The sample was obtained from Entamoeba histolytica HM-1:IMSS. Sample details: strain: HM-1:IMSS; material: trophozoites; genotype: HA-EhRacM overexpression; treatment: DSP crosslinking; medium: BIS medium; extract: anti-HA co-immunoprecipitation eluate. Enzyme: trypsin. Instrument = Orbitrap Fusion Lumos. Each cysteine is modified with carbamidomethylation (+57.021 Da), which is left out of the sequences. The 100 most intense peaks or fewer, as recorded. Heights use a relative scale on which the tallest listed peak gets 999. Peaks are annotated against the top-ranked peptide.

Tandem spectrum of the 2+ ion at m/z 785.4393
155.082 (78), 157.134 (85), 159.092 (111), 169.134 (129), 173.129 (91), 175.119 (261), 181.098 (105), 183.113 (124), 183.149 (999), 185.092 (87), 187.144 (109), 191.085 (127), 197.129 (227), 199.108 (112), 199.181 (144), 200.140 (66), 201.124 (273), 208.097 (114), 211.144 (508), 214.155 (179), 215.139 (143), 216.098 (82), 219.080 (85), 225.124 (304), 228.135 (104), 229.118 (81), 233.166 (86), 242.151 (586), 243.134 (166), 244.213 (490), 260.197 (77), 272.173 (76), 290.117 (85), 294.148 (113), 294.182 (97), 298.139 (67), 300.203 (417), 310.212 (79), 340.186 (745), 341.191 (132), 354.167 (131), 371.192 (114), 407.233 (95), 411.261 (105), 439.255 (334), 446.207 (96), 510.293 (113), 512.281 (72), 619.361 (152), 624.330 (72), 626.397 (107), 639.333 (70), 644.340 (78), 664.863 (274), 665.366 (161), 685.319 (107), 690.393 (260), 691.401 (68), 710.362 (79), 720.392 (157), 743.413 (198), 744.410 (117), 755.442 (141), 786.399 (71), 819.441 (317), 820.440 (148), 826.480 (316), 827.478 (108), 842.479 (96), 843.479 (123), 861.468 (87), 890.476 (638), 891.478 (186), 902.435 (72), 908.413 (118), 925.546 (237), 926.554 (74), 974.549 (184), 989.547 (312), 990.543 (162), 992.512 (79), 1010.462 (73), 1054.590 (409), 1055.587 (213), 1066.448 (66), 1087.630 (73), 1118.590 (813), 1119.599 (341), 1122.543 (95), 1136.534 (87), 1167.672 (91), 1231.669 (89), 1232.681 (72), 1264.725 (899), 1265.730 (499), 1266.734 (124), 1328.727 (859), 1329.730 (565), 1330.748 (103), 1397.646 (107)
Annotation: 175.119 (y_1), 214.155 (a_2), 225.124 (b_2-NH3), 242.151 (b_2), 290.117 (AAM[Oxidation] internal), 340.186 (PIE internal), 341.191 (PIE internal isotope), 371.192 (VAEA internal), 439.255 (PIEV internal), 510.293 (PIEVA internal), 619.361 (y_5), 626.397 (y_6-CH4SO), 639.333 (PIEVAE internal), 664.863 (y_12 2+), 665.366 (y_12 2+ isotope), 690.393 (y_6), 691.401 (y_6 isotope), 720.392 (y_13-NH3 2+), 755.442 (y_7-CH4SO), 819.441 (y_7), 820.440 (y_7 isotope), 826.480 (y_8-CH4SO), 827.478 (y_8-CH4SO isotope), 890.476 (y_8), 891.478 (y_8 isotope), 925.546 (y_9-CH4SO), 926.554 (y_9-CH4SO isotope), 989.547 (y_9), 990.543 (y_9 isotope), 1054.590 (y_10-CH4SO), 1055.587 (y_10-CH4SO isotope), 1118.590 (y_10), 1119.599 (y_10 isotope), 1167.672 (y_11-CH4SO), 1231.669 (y_11), 1232.681 (y_11 isotope), 1264.725 (y_12-CH4SO), 1265.730 (y_12-CH4SO isotope), 1266.734 (y_12-CH4SO 2nd isotope), 1328.727 (y_12), 1329.730 (y_12 isotope)
Interpretation: LQPIEVAEAAM[Oxidation]LLR
P(correct): 0.99
Error: +2.8 ppm
Share of listed intensity explained: 59%
Protein's organism: Entamoeba histolytica
Order not fixed by the main ion series: L1-Q2, A10-L13
Another precursor seems to contribute: VVVVM[Oxidation]GAAVPVLEECVDYLM[Oxidation]K/3 at m/z 785.07, with 294.148 (y_2), 407.233 (y_3), 685.319 (y_5), 743.413 (b_8), 842.479 (b_9)